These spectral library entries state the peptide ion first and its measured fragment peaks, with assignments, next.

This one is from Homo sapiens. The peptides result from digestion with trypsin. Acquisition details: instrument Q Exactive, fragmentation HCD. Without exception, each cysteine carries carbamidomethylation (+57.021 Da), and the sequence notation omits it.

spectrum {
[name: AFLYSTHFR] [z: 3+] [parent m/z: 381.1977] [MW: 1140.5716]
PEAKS
m=81.070 i=8, m=84.081 i=7, m=86.097 i=41 L/I immonium, m=97.065 i=5,
m=102.092 i=5, m=120.081 i=100 F immonium, m=123.117 i=25, m=136.076 i=35 Y immonium,
m=143.094 i=16, m=169.134 i=9, m=175.119 i=7 y1, m=178.053 i=42,
m=184.133 i=8, m=191.118 i=49 a2, m=193.138 i=9, m=202.107 i=22,
m=207.113 i=6, m=210.025 i=14, m=219.113 i=15 b2, m=233.164 i=12,
m=243.147 i=4, m=249.160 i=24 int. LY-28, m=277.154 i=4 int. LY, m=284.185 i=5,
m=284.517 i=7, m=284.683 i=9, m=324.165 i=9 y5(2+), m=346.157 i=12,
m=384.736 i=7, m=405.698 i=16 y6(2+), m=459.245 i=7 y3, m=462.240 i=10 y7(2+),
m=485.287 i=6, m=560.296 i=10 y4, m=565.310 i=13, m=574.330 i=8,
m=647.325 i=48 y5, m=664.384 i=5, m=687.412 i=6, m=810.388 i=24 y6
}
Estimated probability: 0.99

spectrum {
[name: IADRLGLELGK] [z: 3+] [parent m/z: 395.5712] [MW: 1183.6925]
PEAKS
m=84.081 i=7 K-17 immonium, m=86.097 i=100 L/I immonium, m=110.071 i=3, m=116.016 i=2,
m=129.102 i=9 y1-18, m=130.086 i=5 y1-17, m=133.043 i=12, m=147.113 i=8 y1,
m=157.133 i=9 a2, m=175.119 i=9, m=185.128 i=4 b2, m=186.123 i=4 y2-18,
m=204.134 i=15 y2, m=232.111 i=2, m=253.093 i=2, m=261.139 i=3,
m=271.175 i=2, m=274.155 i=2, m=288.203 i=15, m=296.657 i=3,
m=305.171 i=11 b6-17(2+), m=317.218 i=9 y3, m=387.271 i=22, m=443.279 i=7 y8(2+),
m=453.208 i=5, m=496.250 i=2, m=500.793 i=21 y9(2+), m=524.246 i=16,
m=527.305 i=2 y10-18(2+), m=530.276 i=2, m=536.311 i=96 y10(2+), m=547.301 i=21,
m=609.337 i=2 b6-17, m=626.362 i=4 b6, m=637.330 i=7, m=684.369 i=4,
m=755.403 i=14, m=868.486 i=8 b8, m=925.509 i=6, m=943.521 i=2
}
Estimated probability: 0.99

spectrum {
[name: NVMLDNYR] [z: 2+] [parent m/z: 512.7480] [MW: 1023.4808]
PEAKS
m=72.081 i=23 V immonium, m=84.081 i=12, m=86.097 i=15 L/I immonium, m=87.056 i=3 a1,
m=88.040 i=14 D immonium, m=102.055 i=4, m=104.053 i=13 M immonium, m=110.072 i=3,
m=120.081 i=4, m=127.087 i=6, m=129.102 i=12, m=130.065 i=4,
m=141.102 i=8, m=159.113 i=4, m=169.097 i=13, m=169.133 i=4,
m=171.112 i=3, m=175.119 i=8 y1, m=178.053 i=4, m=186.124 i=95 a2,
m=187.071 i=11, m=197.055 i=4, m=200.139 i=4, m=203.121 i=3,
m=210.025 i=21, m=214.118 i=33 b2, m=217.137 i=8, m=301.114 i=3,
m=345.160 i=7 b3, m=409.230 i=4, m=452.224 i=13 y3, m=460.720 i=5,
m=483.070 i=4, m=495.220 i=4, m=495.330 i=3, m=496.203 i=6,
m=567.252 i=18 y4, m=680.335 i=37 y5, m=811.375 i=100 y6, m=920.429 i=13
}
Estimated probability: 0.99

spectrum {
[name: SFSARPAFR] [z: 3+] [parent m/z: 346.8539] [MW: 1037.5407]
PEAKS
m=72.081 i=4, m=84.081 i=9, m=86.097 i=70, m=87.056 i=4,
m=112.087 i=4 R-17 immonium, m=115.087 i=4, m=120.081 i=25 F immonium, m=129.055 i=10,
m=129.102 i=10, m=131.081 i=4 int. SA-28, m=134.993 i=11, m=136.076 i=15,
m=147.065 i=6, m=147.113 i=12, m=159.076 i=4 int. SA, m=162.091 i=5,
m=165.076 i=8, m=166.965 i=11, m=175.119 i=18 y1, m=207.113 i=59 a2,
m=210.025 i=12, m=233.011 i=4, m=235.108 i=4 b2, m=249.160 i=19,
m=251.022 i=5, m=252.898 i=4, m=288.203 i=12, m=292.177 i=7,
m=311.112 i=4, m=315.179 i=4 y5-17(2+), m=328.212 i=9, m=359.212 i=5 y6(2+),
m=401.214 i=12, m=402.727 i=100 y7(2+), m=417.245 i=30, m=467.258 i=4 y8-18(2+),
m=476.261 i=17 y8(2+), m=490.276 i=12 y4, m=580.309 i=47, m=630.343 i=3
}
Estimated probability: 0.98

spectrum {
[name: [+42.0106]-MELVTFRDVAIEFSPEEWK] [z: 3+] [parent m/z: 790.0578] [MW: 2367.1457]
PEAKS
m=174.058 i=36 b1, m=185.128 i=8 int. AI, m=210.025 i=32, m=215.139 i=13 int. EL-28,
m=243.134 i=18 int. EL, m=303.100 i=77 b2, m=333.191 i=30 y2, m=344.668 i=12 y5(2+),
m=356.144 i=12 int. PEE, m=388.189 i=17 y6(2+), m=416.184 i=61 b3, m=462.235 i=10 y3,
m=515.253 i=22 b4, m=591.320 i=7, m=602.803 i=10 b10(2+), m=616.299 i=8 b5,
m=619.320 i=9, m=688.327 i=70 y5, m=690.353 i=14, m=775.359 i=55 y6,
m=803.432 i=8, m=876.933 i=13 y14(2+), m=902.507 i=9, m=919.467 i=9 b7,
m=922.430 i=86 y7, m=927.456 i=55 y15(2+), m=932.484 i=17, m=976.991 i=43 y16(2+),
m=1031.549 i=11, m=1033.529 i=23 y17(2+), m=1034.501 i=47 b8, m=1051.472 i=65 y8,
m=1098.059 i=8 y18(2+), m=1098.557 i=13 y18(2+) isotope, m=1133.565 i=32 b9, m=1164.557 i=22 y9,
m=1204.603 i=100 b10, m=1235.595 i=13 y10, m=1317.687 i=23 b11, m=1446.729 i=17 b12
}
Estimated probability: 0.99